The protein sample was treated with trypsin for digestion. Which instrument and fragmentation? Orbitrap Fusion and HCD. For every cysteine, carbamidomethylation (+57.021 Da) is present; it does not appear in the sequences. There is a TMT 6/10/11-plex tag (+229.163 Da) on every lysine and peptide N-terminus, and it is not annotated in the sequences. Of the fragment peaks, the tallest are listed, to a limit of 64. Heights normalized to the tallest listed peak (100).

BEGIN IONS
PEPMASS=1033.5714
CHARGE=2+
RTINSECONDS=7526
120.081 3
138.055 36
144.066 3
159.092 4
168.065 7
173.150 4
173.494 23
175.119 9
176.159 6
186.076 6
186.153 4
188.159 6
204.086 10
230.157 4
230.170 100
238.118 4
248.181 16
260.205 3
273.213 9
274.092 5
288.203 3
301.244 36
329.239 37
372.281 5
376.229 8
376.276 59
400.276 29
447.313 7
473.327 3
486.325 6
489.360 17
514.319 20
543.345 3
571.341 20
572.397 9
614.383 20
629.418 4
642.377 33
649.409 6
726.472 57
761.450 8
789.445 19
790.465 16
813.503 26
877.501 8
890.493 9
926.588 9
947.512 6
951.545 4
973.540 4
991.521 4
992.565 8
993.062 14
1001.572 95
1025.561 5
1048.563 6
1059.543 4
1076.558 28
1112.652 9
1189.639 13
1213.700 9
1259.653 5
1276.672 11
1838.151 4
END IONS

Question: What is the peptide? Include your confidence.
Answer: VANGAFTGEISPGM[Oxidation]IK
How sure: confident

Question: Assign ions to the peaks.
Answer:
376.276,y1
489.360,y2
790.465,y5
877.501,y6
329.239,b1
400.276,b2
514.319,b3
571.341,b4
642.377,b5
789.445,b6
890.493,b7
947.512,b8
1076.558,b9
1189.639,b10
1276.672,b11
572.397,y3-CH4SO
629.418,y4-CH4SO
726.472,y5-CH4SO
813.503,y6-CH4SO
926.588,y7-CH4SO
1112.652,y9-CH4SO
1213.700,y10-CH4SO
1259.653,b11-NH3
301.244,a1
372.281,a2
486.325,a3
543.345,a4
614.383,a5
761.450,a6
1048.563,a9
1001.572,prec-CH4SO++
120.081,imm. F
230.170,cleaved tag

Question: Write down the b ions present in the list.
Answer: b1, b2, b3, b4, b5, b6, b7, b8, b9, b10 and b11.

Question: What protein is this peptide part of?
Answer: Triosephosphate isomerase (A0A8D1F0W1), residues 107 to 122; the same sequence is also encoded elsewhere (other genes: 10).